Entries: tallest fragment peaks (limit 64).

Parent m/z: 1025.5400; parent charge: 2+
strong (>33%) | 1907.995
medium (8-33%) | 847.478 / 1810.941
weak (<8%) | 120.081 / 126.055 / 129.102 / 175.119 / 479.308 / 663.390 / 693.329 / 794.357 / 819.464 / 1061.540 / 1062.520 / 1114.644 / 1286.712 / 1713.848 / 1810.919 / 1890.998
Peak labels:
y4 479.308
y6 663.390
y8 847.478
y11 1114.644
y13 1286.712
y18 1810.941
y19-NH3 1890.998
y19 1907.995
Possible peptides: {"AAPPPSNEATPAVPSPSPNLK[Label:13C(6)15N(2)]": "fairly confident"}
Mods: a heavy SILAC label on K21; Calculated mass: 2049.0622 Da; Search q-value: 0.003; Species: Gallus gallus; Measured neutral mass: 2049.065 Da

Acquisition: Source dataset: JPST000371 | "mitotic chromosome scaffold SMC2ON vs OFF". The origin of the sample is Gallus gallus. Experimental condition: material: mitotic chromosome scaffold; silac mix: SMC2 on versus SMC2 off. The protease here was trypsin. Run on LTQ Orbitrap Velos.